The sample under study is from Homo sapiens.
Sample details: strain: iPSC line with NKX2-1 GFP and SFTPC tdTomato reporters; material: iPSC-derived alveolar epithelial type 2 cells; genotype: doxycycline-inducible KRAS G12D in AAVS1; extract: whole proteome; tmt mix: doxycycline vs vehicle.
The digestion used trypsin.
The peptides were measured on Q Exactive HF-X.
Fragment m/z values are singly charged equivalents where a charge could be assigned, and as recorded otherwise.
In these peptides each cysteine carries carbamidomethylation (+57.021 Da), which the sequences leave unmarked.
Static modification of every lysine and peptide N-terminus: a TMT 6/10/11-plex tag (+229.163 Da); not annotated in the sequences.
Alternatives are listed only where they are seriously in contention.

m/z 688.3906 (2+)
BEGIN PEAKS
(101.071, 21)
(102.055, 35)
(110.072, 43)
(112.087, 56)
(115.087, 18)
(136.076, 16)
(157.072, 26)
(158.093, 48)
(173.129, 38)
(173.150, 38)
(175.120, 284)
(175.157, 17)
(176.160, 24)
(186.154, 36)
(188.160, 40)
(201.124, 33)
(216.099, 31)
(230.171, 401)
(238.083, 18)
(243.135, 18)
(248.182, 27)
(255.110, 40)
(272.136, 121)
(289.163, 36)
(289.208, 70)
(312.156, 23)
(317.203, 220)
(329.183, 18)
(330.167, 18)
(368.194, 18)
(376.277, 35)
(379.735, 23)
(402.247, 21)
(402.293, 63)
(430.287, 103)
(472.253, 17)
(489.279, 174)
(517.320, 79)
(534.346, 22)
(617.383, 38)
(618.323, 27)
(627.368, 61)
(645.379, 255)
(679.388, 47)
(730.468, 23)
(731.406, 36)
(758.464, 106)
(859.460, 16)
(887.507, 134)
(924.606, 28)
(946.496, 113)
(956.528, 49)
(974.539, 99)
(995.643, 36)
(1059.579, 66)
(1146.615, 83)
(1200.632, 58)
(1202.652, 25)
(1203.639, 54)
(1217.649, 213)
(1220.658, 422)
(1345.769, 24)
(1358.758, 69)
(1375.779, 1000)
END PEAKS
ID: SISQLESLNR, almost certain
Modified residues: only the fixed ones; Bond coverage: 9 of 9; Species: Homo sapiens
Fragment annotation:
* 1375.78 = p+
* 230.17 = whole tag
* 175.12 = y1+
* 645.38 = b4+
* 317.20 = b1+
* 489.28 = y4+
* 887.51 = b6+
* 272.14 = y2-NH3+
* 946.50 = y8+
* 758.46 = b5+
* 430.29 = b2+
* 974.54 = b7+
* 517.32 = b3+
* 289.21 = a1+
* 1059.58 = y9+
* 402.29 = a2+
* 627.37 = b4-H2O+
* 112.09 = imm. R-NH3
* 956.53 = b7-H2O+
* 158.09 = y1-NH3+
* 679.39 = p-H2O++
* 173.13 = int(IS-CO)
* 617.38 = a4+
* 731.41 = y6+
* 289.16 = y2+
* 102.06 = imm. E
* 201.12 = int(IS)
* 216.10 = int(SQ)
* 618.32 = y5+
* 730.47 = a5+
* 312.16 = int(LES-H2O)
* 402.25 = y3+
* 101.07 = imm. Q
* 329.18 = int(ISQ)
* 330.17 = int(LES)
* 243.14 = int(LE)
* 472.25 = y4-NH3+
* 859.46 = y7+